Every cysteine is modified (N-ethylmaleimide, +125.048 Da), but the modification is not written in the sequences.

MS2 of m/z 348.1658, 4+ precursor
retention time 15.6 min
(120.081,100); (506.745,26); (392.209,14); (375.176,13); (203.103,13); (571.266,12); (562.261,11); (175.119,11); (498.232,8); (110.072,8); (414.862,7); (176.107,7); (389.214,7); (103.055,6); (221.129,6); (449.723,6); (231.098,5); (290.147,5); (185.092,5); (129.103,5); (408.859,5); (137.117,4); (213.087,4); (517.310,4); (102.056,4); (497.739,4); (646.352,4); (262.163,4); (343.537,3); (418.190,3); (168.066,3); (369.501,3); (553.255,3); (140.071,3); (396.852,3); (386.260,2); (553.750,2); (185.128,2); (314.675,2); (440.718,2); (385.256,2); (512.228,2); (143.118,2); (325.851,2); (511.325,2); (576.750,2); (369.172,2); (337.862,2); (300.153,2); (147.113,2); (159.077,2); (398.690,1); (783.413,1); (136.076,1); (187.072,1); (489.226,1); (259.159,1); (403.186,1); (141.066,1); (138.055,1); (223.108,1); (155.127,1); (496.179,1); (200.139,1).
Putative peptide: FTENDHEKVDR - confident
Mods: none
Precursor mass error: +1.5 ppm
Matched intensity: 72%
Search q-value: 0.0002
Neutral mass: 1388.634 Da
Peak labels: 120.081 [imm. F], 506.745 [y8++], 392.209 [y6++], 203.103 [TE-CO internal], 571.266 [y9++], 562.261 [y9-H2O++], 175.119 [y1], 498.232 [y8-NH3++], 110.072 [imm. H], 414.862 [y10+++], 389.214 [y3], 221.129 [a2], 449.723 [y7++], 231.098 [TE internal], 290.147 [y2], 213.087 [TE-H2O internal], 517.310 [y4], 102.056 [imm. E], 497.739 [y8-H2O++], 646.352 [y5], 314.675 [y5-H2O++], 440.718 [y7-H2O++], 300.153 [y7+++], 783.413 [y6], 259.159 [y4++], 496.179 [ENDH internal]

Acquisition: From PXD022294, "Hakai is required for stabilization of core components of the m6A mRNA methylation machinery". The sample analysed here came from Drosophila melanogaster. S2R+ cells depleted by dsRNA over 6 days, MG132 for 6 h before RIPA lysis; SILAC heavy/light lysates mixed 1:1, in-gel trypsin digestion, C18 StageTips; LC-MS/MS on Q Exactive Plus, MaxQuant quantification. Conditions of this sample: strain: S2R+; material: cells; silac mix: Hakai knockdown (heavy) vs lacZ control knockdown (light), forward. Digestion protease: trypsin. Mass spectrometer: Q Exactive Plus. Fragmentation method: HCD.